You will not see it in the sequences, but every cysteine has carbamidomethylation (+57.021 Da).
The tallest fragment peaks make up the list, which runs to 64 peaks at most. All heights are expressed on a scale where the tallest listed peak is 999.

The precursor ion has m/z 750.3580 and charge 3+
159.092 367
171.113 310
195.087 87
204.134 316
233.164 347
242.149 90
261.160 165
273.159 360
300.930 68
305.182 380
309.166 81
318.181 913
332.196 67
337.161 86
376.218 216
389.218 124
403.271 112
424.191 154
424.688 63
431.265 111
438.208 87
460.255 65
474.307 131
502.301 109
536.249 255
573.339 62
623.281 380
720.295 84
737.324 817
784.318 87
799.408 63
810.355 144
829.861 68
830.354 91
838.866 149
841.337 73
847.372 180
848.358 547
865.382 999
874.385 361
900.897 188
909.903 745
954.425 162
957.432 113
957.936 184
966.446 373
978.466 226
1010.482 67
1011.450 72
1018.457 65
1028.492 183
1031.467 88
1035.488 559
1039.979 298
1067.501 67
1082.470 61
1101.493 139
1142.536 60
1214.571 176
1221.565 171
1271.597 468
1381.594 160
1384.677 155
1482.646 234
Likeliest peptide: GLFLAAGHTCWGIQNSCATGK
ID confidence: confident
Modifications: only the fixed ones | Error: +0.2 ppm | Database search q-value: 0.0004 | Observed mass: 2248.052 Da | Order taken from the database: G1-L2, G20-K21
Peaks accounted for:
m/z 865.382: y8
m/z 318.181: b3
m/z 737.324: y7
m/z 909.903: y17^2+
m/z 1035.488: y10
m/z 848.358: y8-NH3
m/z 1271.597: b12
m/z 305.182: y3
m/z 623.281: y6
m/z 966.446: y18^2+
m/z 159.092: immonium W
m/z 874.385: y16^2+
m/z 233.164: int LF-CO
m/z 204.134: y2
m/z 171.113: b2
m/z 1039.979: y19^2+
m/z 536.249: y5
m/z 1482.646: y13
m/z 978.466: y9
m/z 376.218: y4
m/z 900.897: y17-H2O^2+
m/z 957.936: y18-NH3^2+
m/z 1028.492: b10
m/z 847.372: y8-H2O
m/z 1214.571: b11
m/z 1221.565: y11
m/z 261.160: int LF
m/z 1381.594: y12
m/z 1384.677: b13
m/z 424.191: y8-H2O^2+
m/z 838.866: y15^2+
m/z 810.355: y14^2+
m/z 474.307: a5
m/z 957.432: y18-H2O^2+
m/z 403.271: a4
m/z 431.265: b4
m/z 502.301: b5
m/z 830.354: y15-NH3^2+
m/z 242.149: int IQ
m/z 1031.467: y19-NH3^2+
m/z 195.087: int GH
m/z 337.161: int AAGH
m/z 720.295: y7-NH3
m/z 829.861: y15-H2O^2+
m/z 332.196: int FLA
m/z 1010.482: b10-H2O
m/z 1018.457: y10-NH3
m/z 573.339: b6

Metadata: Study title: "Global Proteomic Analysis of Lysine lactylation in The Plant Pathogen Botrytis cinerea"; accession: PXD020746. Conditions of this sample: organism: Botrytis cinerea; strain: B05.10; material: mycelium; genotype: wild type; medium: YEPD; extract: anti-lactyllysine enriched tryptic peptides. Protease used: trypsin. Instrument = Q Exactive HF; fragmentation = HCD.